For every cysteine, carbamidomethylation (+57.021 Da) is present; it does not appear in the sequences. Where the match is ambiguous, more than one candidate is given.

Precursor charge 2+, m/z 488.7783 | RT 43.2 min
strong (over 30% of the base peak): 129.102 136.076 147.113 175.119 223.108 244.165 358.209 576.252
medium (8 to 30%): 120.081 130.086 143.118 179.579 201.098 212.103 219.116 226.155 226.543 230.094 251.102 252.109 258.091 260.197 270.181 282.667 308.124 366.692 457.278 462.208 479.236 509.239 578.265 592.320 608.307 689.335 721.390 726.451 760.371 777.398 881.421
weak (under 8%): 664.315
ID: SYGLVVPNK
Conf.: good
PTMs: none | Formula: C45H73N11O13 | Precursor mass error: +3.2 ppm | Cleavages seen: 5 of 8 | Species: Fervidobacterium pennivorans | Neutral mass: 975.542 Da
Peak assignments:
y1-H2O: 129.102
y1-NH3: 130.086
imm Y: 136.076
y1: 147.113
a2: 223.108
b2: 251.102
int. GLV: 270.181
b3: 308.124
y3: 358.209
y4: 457.278
y7: 726.451

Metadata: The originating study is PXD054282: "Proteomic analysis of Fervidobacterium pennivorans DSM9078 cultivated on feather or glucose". Biological source: Fervidobacterium pennivorans DSM 9078. Sample details: strain: DSM 9078; genome: CP003260. The protease used was trypsin. The spectra were recorded on Orbitrap Exploris 480.